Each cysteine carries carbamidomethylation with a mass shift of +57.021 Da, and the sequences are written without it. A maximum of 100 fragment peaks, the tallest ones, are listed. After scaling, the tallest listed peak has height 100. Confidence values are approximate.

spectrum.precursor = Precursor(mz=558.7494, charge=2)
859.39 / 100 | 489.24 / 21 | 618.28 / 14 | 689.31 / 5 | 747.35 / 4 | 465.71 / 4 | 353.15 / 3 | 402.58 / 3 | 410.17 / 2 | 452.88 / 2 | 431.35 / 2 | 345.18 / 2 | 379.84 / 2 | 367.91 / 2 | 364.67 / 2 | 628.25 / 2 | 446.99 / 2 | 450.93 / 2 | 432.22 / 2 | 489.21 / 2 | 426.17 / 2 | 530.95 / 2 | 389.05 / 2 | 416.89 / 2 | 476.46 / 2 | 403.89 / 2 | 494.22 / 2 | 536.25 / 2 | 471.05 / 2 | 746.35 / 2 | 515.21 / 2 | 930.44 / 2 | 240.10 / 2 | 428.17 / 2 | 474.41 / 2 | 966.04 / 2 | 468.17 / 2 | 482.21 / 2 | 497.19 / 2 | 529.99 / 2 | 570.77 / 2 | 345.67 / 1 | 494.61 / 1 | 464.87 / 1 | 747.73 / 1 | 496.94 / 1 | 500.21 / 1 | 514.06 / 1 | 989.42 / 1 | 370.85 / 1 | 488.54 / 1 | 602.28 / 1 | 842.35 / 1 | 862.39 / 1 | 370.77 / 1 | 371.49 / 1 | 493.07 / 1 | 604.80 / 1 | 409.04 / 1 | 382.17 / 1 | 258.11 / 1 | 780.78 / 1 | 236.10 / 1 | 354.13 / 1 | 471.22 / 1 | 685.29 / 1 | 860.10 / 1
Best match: EGAPDPEVM[Oxidation]R (confidence 0.40)
Fragment assignments: 859.39 = y(7) | 494.22 = y(9)^2 | 930.44 = y(8) | 240.10 = b(3)-H2O | 258.11 = b(3) | 685.29 = internal PDPEVM[Oxidation]

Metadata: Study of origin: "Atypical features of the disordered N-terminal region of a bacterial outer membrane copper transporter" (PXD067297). The sample comes from Caulobacter vibrioides NA1000. Sample conditions: strain: NA1000; medium: PYE. The protein sample was treated with trypsin for digestion. MS instrument: timsTOF Pro.